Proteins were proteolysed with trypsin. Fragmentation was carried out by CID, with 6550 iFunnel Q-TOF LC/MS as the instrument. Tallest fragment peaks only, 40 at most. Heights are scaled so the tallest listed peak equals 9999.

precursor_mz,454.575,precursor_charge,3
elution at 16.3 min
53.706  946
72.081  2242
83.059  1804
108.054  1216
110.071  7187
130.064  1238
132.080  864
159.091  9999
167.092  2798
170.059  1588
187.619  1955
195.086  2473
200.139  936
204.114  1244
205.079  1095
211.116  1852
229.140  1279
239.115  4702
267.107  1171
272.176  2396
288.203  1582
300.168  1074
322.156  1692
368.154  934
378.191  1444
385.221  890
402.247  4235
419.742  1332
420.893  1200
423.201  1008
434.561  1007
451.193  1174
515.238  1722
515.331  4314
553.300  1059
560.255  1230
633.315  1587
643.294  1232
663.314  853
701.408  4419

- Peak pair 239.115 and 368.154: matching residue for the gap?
  That is a gap of 129.039, so it matches glutamate (E) (residue mass 129.043).

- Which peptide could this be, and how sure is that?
  THEVGHWLNLR, probability 0.99

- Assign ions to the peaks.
  - 288.203: y2
- 402.247: y3
- 515.331: y4
- 701.408: y5
- 419.742: y6^2
- 420.893: y10^3
- 239.115: b2
- 368.154: b3
- 385.221: y3-NH3
- 553.300: y9-H2O^2
- 643.294: b6-H2O
- 322.156: b6-H2O^2
- 211.116: a2
- 167.092: int. GH-CO
- 195.086: int. GH
- 267.107: int. HE
- 423.201: int. HEVG
- 72.081: Imm-V
- 110.071: Imm-H
- 159.091: Imm-W